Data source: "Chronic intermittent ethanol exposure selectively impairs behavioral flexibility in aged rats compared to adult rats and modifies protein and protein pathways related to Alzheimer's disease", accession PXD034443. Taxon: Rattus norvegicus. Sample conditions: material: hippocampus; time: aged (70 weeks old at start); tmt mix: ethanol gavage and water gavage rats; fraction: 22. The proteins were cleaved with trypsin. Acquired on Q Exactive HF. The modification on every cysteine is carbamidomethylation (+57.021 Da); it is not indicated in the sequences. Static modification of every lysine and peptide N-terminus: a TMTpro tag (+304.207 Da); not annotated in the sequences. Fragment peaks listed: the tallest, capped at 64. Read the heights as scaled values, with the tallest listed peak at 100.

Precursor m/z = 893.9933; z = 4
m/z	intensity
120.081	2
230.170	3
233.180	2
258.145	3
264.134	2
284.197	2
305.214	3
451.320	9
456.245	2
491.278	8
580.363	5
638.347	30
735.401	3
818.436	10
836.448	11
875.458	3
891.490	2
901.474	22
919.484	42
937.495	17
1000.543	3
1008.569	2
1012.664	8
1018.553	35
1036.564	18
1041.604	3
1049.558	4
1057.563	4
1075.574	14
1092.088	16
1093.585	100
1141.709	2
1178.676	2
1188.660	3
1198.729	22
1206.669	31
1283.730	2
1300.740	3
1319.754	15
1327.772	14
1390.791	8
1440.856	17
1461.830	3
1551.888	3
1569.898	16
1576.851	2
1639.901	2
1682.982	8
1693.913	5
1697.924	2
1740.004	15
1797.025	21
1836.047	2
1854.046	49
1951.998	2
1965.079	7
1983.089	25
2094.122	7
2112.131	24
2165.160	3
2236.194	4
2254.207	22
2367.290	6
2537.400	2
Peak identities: 120.08 [immonium F], 258.15 [int. TVG], 284.20 [int. GLL], 305.21 [cleaved tag], 451.32 [y1], 456.25 [int. PTTVG], 491.28 [b2], 580.36 [y2], 638.35 [b3], 735.40 [b4], 818.44 [b5-H2O], 836.45 [b5], 919.48 [b6-H2O], 937.50 [b6], 1008.57 [a7], 1012.66 [y3], 1018.55 [b7-H2O], 1036.56 [b7], 1075.57 [b8-H2O], 1092.09 [y15^2], 1093.59 [b8], 1141.71 [y4], 1178.68 [a9], 1188.66 [b9-H2O], 1198.73 [y5], 1206.67 [b9], 1319.75 [b10], 1327.77 [y6], 1390.79 [b11], 1440.86 [y7], 1461.83 [b12], 1551.89 [y8-H2O], 1569.90 [y8], 1682.98 [y9], 1740.00 [y10], 1797.03 [y11], 1836.05 [y12-H2O], 1854.05 [y12], 1965.08 [y13-H2O], 1983.09 [y13], 2094.12 [y14-H2O], 2112.13 [y14], 2165.16 [y15-H2O], 2236.19 [y16-H2O], 2254.21 [y16], 2367.29 [y17], 2537.40 [y19]
Sequence: ADFPTTVGLLAAEEGGGLELEGEKEK [0.99]
Modifications: only the fixed ones
Error: -0.1 ppm
Bond coverage: 24 of 25
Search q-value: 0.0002
Protein: Actin-like protein 6B (Actl6b, P86173)
Location: 35-60
Protein's organism: Rattus norvegicus
Precursor neutral mass: 3571.944 Da
Order taken from the database: A1-D2